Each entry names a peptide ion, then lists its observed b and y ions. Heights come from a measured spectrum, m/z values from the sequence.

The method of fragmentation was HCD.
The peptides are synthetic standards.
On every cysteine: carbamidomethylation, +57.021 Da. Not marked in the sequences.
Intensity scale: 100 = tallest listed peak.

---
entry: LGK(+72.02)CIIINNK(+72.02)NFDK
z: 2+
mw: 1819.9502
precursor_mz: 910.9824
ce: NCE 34
mass_to_charge: [147.11, 171.11, 262.14, 371.23, 409.21, 523.25, 531.26, 723.37, 837.41, 951.45, 1064.54, 1177.62, 1290.71]
I: [31, 9, 15, 100, 22, 64, 13, 29, 40, 86, 73, 87, 40]
ann: ["y1", "b2", "y2", "b3", "y3", "y4", "b4", "y5", "y6", "y7", "y8", "y9", "y10"]

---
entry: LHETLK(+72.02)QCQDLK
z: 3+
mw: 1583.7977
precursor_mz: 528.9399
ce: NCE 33
mass_to_charge: [147.11, 251.15, 260.20, 375.22, 380.19, 397.72, 461.75, 481.24, 503.28, 594.32, 719.85, 794.44, 922.50]
I: [56, 100, 78, 31, 71, 9, 3, 80, 28, 93, 2, 41, 10]
ann: ["y1", "b2", "y2", "y3", "b3", "b6(2+)", "b7(2+)", "b4", "y4", "b5", "b11(2+)", "b6", "b7"]

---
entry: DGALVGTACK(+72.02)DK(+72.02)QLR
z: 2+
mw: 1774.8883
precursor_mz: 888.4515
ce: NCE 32
mass_to_charge: [173.06, 175.12, 244.09, 288.20, 357.18, 416.26, 456.25, 513.27, 581.80, 614.31, 616.38, 660.83, 685.35, 731.40, 744.85, 931.52, 1320.66, 1488.70]
I: [13, 18, 100, 8, 52, 10, 10, 3, 1, 3, 13, 1, 3, 13, 1, 7, 10, 1]
ann: ["b2", "y1", "b3", "y2", "b4", "y3", "b5", "b6", "y8(2+)", "b7", "y4", "y10(2+)", "b8", "y5", "b13(2+)", "y6", "y10", "b13"]

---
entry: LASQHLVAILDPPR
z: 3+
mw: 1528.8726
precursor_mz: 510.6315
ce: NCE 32
mass_to_charge: [175.12, 185.13, 272.17, 299.17, 325.68, 369.22, 375.22, 400.22, 410.74, 484.25, 497.31, 537.28, 565.84, 597.34, 650.36, 673.38, 678.39, 708.90, 710.42, 749.43, 781.46, 820.47, 880.53, 933.55, 993.61, 1130.67]
I: [45, 16, 7, 4, 1, 100, 3, 2, 6, 12, 2, 8, 1, 9, 7, 2, 1, 3, 6, 9, 3, 27, 2, 7, 1, 1]
ann: ["y1", "b2", "y2", "y5(2+)", "b6(2+)", "y3", "b7(2+)", "b4", "b8(2+)", "y4", "y9(2+)", "b5", "y10(2+)", "y5", "b6", "y12(2+)", "b13(2+)", "y13(2+)", "y6", "b7", "y7", "b8", "y8", "b9", "y9", "y10"]

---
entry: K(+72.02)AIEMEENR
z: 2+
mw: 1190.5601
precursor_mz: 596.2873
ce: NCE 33
mass_to_charge: [175.12, 272.16, 289.16, 385.24, 418.20, 514.29, 547.25, 678.29, 807.33, 920.41, 991.45, 1017.46]
I: [21, 48, 16, 29, 11, 3, 12, 36, 73, 100, 49, 2]
ann: ["y1", "b2", "y2", "b3", "y3", "b4", "y4", "y5", "y6", "y7", "y8", "b8"]

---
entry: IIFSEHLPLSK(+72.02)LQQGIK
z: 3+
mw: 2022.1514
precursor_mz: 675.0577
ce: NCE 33
mass_to_charge: [147.11, 227.18, 260.20, 317.22, 343.71, 374.24, 420.73, 445.28, 573.34, 592.36, 686.42, 717.43, 727.38, 781.95, 825.46, 840.46, 886.54, 899.00, 937.51, 955.54, 973.57, 1086.65, 1183.70, 1296.79, 1337.75]
I: [11, 23, 4, 6, 1, 2, 2, 7, 9, 5, 18, 4, 12, 2, 5, 11, 7, 28, 2, 7, 17, 4, 100, 12, 3]
ann: ["y1", "b2", "y2", "y3", "y6(2+)", "b3", "b7(2+)", "y4", "y5", "y10(2+)", "y6", "y12(2+)", "b6", "y13(2+)", "y14(2+)", "b7", "y7", "y15(2+)", "b8", "y16(2+)", "y8", "y9", "y10", "y11", "b11"]

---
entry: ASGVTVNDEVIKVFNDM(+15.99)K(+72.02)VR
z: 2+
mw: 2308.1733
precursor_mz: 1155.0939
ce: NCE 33
mass_to_charge: [175.12, 216.10, 274.19, 315.17, 474.30, 621.34, 736.37, 850.41, 997.48, 1096.55, 1565.84, 1680.86]
I: [32, 2, 12, 24, 10, 26, 17, 48, 100, 86, 34, 21]
ann: ["y1", "b3", "y2", "b4", "y3", "y4", "y5", "y6", "y7", "y8", "y12", "y13"]

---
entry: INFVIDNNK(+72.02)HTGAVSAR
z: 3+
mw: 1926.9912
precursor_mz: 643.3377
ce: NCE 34
mass_to_charge: [175.12, 228.13, 246.16, 333.19, 375.20, 399.71, 432.26, 503.29, 556.79, 560.32, 613.82, 661.36, 671.33, 727.87, 777.41, 798.41, 798.42, 850.94, 907.96, 998.54, 1112.58, 1226.62, 1341.65, 1454.73]
I: [39, 100, 8, 24, 36, 6, 16, 16, 7, 38, 24, 45, 39, 78, 26, 65, 65, 18, 8, 20, 12, 9, 21, 10]
ann: ["y1", "b2", "y2", "y3", "b3", "y8(2+)", "y4", "y5", "y10(2+)", "y6", "y11(2+)", "y7", "y12(2+)", "y13(2+)", "y14(2+)", "b14(2+)", "y8", "y15(2+)", "y16(2+)", "y9", "y10", "y11", "y12", "y13"]